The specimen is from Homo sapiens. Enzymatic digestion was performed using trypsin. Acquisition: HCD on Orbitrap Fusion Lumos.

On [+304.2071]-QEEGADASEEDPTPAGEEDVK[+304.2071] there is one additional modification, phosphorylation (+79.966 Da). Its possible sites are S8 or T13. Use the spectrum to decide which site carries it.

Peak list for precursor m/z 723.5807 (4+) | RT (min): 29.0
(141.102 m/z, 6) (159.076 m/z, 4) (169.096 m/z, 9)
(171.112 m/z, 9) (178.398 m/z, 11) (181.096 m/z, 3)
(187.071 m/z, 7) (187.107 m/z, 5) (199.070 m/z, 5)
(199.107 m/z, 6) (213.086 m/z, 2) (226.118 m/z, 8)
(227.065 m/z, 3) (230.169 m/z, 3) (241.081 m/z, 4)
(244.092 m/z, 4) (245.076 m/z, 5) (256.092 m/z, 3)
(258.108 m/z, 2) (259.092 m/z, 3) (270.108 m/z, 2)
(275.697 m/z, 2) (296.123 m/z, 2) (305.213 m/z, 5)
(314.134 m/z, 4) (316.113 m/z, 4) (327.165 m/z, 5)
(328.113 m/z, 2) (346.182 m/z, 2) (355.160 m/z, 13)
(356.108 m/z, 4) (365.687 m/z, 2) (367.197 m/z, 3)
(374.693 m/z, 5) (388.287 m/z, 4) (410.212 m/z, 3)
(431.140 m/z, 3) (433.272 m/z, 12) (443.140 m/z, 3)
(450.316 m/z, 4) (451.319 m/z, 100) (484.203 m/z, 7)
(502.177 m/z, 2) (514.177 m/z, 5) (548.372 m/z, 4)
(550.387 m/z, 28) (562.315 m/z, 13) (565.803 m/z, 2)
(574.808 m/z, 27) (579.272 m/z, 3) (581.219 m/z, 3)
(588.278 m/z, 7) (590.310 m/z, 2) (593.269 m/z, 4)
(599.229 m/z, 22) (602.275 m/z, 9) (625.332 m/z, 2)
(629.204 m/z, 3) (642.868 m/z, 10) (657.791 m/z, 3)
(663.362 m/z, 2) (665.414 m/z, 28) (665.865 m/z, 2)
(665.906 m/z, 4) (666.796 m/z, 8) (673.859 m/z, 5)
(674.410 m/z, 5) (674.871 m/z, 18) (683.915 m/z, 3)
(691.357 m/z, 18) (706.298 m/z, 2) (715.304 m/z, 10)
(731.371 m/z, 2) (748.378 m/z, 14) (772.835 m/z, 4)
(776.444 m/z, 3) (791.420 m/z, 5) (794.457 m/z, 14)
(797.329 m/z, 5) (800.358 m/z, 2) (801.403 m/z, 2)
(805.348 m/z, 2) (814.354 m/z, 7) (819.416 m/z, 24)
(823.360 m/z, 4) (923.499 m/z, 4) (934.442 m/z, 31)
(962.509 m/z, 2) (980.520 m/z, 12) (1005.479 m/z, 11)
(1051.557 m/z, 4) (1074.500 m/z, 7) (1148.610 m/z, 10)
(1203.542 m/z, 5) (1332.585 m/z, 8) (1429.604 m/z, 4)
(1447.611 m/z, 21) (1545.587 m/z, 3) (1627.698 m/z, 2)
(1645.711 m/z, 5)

S8 is the modified position, so the peptide reads [+304.2071]-QEEGADAS[+79.9663]EEDPTPAGEEDVK[+304.2071]. Ion(s) y10^2+ at 673.859, y11^2+ at 731.371 and b11 at 1545.587: match for S8, no match for T13.

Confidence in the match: 99%
Assigned peaks: y1 451.32; y2 550.39; y2^2+ 275.70; y3 665.41; y4 794.46; y5 923.50; y6 980.52; y7 1051.56; y8 1148.61; y8^2+ 574.81; y9^2+ 625.33; y10^2+ 673.86; y11^2+ 731.37; b1 433.27; b2 562.32; b3 691.36; b4 748.38; b5 819.42; b6 934.44; b7 1005.48; b11 1545.59; y4-H2O 776.44; y6-H2O 962.51; y8-H2O^2+ 565.80; b5-H2O 801.40; b8-H3PO4 1074.50; b9-H3PO4 1203.54; b10-H3PO4 1332.59; b11-H3PO4 1447.61; b13-H3PO4 1645.71; a3 663.36; a5 791.42; internal-PA-CO 141.10; internal-EG-CO 159.08; internal-PA 169.10; internal-PT-CO 171.11; internal-PT-H2O 181.10; internal-EG 187.07; internal-PT 199.11; internal-DP 213.09; internal-PAG 226.12; internal-ED-H2O 227.07; internal-EE-H2O 241.08; internal-GAD 244.09; internal-ED 245.08; internal-EGA 258.11; internal-EE 259.09; internal-DPT-H2O 296.12; internal-DPT 314.13; internal-EEG 316.11; internal-TPAG 327.17; internal-PAGE 355.16; internal-PTPA 367.20; internal-GEED 431.14; internal-PAGEE 484.20; internal-PAGEED 599.23; whole tag 305.21